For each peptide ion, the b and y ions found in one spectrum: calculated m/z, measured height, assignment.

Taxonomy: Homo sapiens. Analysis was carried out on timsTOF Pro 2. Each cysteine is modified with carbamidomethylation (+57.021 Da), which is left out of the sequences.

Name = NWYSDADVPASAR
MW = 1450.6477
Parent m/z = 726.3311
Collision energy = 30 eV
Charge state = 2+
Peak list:
m=301.130;h=57 [b2]
m=404.225;h=24 [y4]
m=464.193;h=48 [b3]
m=501.278;h=59 [y5]
m=551.225;h=71 [b4]
m=600.346;h=50 [y6]
m=666.252;h=27 [b5]
m=715.373;h=29 [y7]
m=737.289;h=18 [b6]
m=786.410;h=12 [y8]
m=852.316;h=46 [b7]
m=901.437;h=35 [y9]
m=951.384;h=30 [b8]
m=988.469;h=100 [y10]
m=1151.533;h=60 [y11]
m=1277.543;h=22 [b12]

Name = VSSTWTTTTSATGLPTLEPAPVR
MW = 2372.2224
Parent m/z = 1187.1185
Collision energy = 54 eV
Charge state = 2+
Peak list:
m=371.240;h=100 [y3]
m=375.187;h=32 [b4]
m=539.330;h=98 [y5]
m=561.267;h=57 [b5]
m=662.314;h=49 [b6]
m=668.373;h=65 [y6]
m=763.362;h=80 [b7]
m=781.457;h=35 [y7]
m=864.410;h=49 [b8]
m=882.504;h=32 [y8]
m=979.557;h=51 [y9]
m=1052.490;h=29 [b10]
m=1123.527;h=64 [b11]
m=1149.663;h=43 [y11]
m=1224.574;h=37 [b12]
m=1250.710;h=53 [y12]
m=1281.596;h=37 [b13]
m=1321.747;h=53 [y13]
m=1394.680;h=24 [b14]
m=1408.779;h=26 [y14]
m=1491.733;h=30 [b15]
m=1509.827;h=18 [y15]
m=1610.875;h=42 [y16]

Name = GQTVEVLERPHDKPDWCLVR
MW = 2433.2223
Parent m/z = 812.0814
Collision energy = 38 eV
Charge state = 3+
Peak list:
m=537.282;h=46 [y8++]
m=594.795;h=51 [y9++]
m=681.344;h=49 [b12++]
m=711.851;h=75 [y11++]
m=733.381;h=43 [y5]
m=745.392;h=100 [b13++]
m=789.902;h=9 [y12++]
m=854.423;h=51 [y13++]
m=856.441;h=28 [b8]
m=910.965;h=44 [y14++]
m=945.461;h=30 [y7]
m=960.499;h=50 [y15++]
m=1025.020;h=94 [y16++]
m=1074.555;h=43 [y17++]
m=1125.078;h=58 [y18++]

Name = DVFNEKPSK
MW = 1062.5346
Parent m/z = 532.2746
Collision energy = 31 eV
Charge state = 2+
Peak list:
m=331.198;h=100 [y3]
m=362.171;h=31 [b3]
m=459.293;h=34 [y4]
m=588.335;h=45 [y5]
m=702.378;h=49 [y6]
m=849.446;h=83 [y7]

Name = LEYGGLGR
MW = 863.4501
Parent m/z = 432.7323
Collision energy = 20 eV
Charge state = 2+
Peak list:
m=232.140;h=28 [y2]
m=243.134;h=35 [b2]
m=345.224;h=15 [y3]
m=402.246;h=23 [y4]
m=406.197;h=25 [b3]
m=459.267;h=27 [y5]
m=463.219;h=20 [b4]
m=622.331;h=100 [y6]
m=751.373;h=57 [y7]

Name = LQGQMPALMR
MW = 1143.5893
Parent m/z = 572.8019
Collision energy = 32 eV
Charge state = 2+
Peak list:
m=299.171;h=89 [b3]
m=490.281;h=50 [y4]
m=587.333;h=100 [y5]
m=718.374;h=65 [y6]
m=846.432;h=57 [y7]
m=903.454;h=46 [y8]
m=1031.512;h=44 [y9]

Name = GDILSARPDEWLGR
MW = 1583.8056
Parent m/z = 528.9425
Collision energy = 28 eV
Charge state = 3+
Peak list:
m=345.224;h=16 [y3]
m=531.304;h=41 [y4]
m=550.286;h=45 [y9++]
m=593.802;h=69 [y10++]
m=650.344;h=100 [y11++]
m=660.346;h=42 [y5]
m=872.426;h=29 [y7]